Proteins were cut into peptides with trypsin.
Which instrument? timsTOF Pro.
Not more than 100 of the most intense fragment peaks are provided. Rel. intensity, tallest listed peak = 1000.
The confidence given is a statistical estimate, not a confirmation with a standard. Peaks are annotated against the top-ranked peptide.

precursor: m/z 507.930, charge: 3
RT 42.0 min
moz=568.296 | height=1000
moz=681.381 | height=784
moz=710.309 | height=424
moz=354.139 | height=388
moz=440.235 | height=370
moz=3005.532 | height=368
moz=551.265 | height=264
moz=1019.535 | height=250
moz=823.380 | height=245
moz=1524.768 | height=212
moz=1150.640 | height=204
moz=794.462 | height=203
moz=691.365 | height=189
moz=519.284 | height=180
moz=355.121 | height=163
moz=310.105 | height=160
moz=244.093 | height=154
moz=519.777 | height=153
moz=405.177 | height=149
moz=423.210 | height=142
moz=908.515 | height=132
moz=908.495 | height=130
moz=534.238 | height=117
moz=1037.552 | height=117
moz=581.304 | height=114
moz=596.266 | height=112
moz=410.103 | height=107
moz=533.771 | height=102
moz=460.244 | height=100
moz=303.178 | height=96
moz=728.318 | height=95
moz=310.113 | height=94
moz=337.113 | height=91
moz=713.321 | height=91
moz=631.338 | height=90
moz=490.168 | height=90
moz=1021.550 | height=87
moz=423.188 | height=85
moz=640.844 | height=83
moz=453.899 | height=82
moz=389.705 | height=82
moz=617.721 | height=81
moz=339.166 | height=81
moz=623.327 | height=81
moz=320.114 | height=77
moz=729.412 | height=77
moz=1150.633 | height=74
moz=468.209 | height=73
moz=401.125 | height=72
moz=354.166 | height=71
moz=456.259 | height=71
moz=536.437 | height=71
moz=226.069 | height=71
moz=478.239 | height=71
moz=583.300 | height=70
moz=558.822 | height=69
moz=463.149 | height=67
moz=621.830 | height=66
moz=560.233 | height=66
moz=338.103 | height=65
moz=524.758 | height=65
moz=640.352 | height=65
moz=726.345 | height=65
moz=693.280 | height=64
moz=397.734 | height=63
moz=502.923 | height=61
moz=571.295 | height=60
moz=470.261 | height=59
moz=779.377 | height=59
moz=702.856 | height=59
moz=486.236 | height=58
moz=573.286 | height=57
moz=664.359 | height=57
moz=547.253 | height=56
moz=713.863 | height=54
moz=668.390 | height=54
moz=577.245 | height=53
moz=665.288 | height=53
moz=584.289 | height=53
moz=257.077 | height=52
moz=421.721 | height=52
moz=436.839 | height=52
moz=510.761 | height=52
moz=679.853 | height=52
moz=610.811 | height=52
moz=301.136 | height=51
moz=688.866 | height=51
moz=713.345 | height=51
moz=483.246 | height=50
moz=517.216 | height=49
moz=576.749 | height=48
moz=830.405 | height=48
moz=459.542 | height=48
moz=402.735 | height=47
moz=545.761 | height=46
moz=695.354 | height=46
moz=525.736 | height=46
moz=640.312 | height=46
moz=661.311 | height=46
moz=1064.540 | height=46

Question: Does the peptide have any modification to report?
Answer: No, none.

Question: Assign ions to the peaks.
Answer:
303.178 → y2+
440.235 → y3+
568.296 → y4+
681.381 → y5+
794.462 → y6+
397.734 → y6++
908.515 → y7+
1037.552 → y8+
519.284 → y8++
1150.633 → y9+
640.352 → y10++
728.318 → b6+
423.210 → y3-NH3+
551.265 → y4-NH3+
664.359 → y5-NH3+
1019.535 → y8-H2O+
510.761 → y8-NH3++
631.338 → y10-H2O++
354.139 → b3-H2O+
355.121 → b3-NH3+
468.209 → b4-NH3+
596.266 → b5-H2O+
710.309 → b6-H2O+
823.380 → b7-H2O+
1064.540 → b9-H2O+
244.093 → int(NE)
470.261 → int(LENL)

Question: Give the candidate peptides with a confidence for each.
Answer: QNELENLIQHQR
Match probability: 0.99

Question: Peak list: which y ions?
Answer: y2, y3, y4, y5, y6, y7, y8, y9 and y10.

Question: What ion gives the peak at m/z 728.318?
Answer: The signal at m/z 728.318 is annotated b6+: the first 6 residues (QNELEN), charge 1+.

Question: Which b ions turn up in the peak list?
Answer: b6.

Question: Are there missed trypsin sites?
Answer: There are none.